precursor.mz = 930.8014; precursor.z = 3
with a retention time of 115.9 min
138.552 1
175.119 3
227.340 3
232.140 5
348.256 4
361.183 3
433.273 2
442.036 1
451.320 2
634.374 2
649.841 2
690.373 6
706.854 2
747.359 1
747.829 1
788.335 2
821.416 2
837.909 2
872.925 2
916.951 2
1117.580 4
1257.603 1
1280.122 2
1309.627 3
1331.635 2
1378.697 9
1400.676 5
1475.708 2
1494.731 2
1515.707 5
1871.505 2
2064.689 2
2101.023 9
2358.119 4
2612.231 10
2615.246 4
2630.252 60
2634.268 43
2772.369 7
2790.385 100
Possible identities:
1. (tmtpro)-QAADMILLDDNFASIVTGVEEGR + a sodium ion in place of a proton (+21.982 Da) (site open): 0.40
Precursor neutral mass: 2789.382 Da
Labelled peaks: precursor at 2790.385 | y13 at 1378.697 | y19 at 2101.023 | b4 at 690.373 | y14 at 1515.707 | y2 at 232.140 | y22 at 2358.119 | y11 at 1117.580 | y1 at 175.119 | y3 at 361.183 | b1 at 433.273 | b5 at 821.416 | y7 at 747.359

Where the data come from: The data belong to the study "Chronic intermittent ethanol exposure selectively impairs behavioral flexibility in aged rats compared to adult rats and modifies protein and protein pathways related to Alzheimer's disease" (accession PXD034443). Taxonomy: Rattus norvegicus. Experimental condition: material: hippocampus; time: aged (70 weeks old at start); tmt mix: ethanol gavage and water gavage rats; fraction: 20. Cleavage enzyme: trypsin. The data come from Q Exactive HF.